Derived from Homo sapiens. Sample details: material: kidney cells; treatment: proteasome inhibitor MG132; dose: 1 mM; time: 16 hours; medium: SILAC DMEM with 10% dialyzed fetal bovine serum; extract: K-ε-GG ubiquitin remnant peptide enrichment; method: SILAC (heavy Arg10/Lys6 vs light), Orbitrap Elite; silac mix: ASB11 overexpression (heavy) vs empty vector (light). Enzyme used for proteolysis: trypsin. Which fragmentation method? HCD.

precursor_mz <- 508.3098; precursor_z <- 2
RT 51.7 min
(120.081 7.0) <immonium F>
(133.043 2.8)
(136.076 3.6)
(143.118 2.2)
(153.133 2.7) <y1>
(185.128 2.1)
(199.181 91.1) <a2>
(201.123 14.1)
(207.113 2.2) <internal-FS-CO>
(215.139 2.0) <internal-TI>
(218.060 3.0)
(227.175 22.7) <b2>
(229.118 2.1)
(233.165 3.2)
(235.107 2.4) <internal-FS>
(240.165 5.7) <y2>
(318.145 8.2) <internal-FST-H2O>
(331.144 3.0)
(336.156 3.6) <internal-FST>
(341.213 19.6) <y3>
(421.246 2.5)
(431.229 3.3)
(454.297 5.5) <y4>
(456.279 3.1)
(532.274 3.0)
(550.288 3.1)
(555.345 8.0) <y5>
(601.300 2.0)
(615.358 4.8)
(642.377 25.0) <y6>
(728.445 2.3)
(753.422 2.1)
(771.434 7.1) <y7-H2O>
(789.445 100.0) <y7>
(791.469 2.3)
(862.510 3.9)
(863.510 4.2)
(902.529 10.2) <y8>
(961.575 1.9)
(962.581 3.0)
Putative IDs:
1) LIFSTITSK[Label:13C(6)] (0.99)
Mods: a heavy SILAC label on K9 | Theoretical neutral mass: 1014.6057 Da | Share of listed intensity explained: 81% | Cleavages seen: 8 of 8 | Protein's organism: Homo sapiens | Measured neutral mass: 1014.605 Da | Order not shown by the fragments: none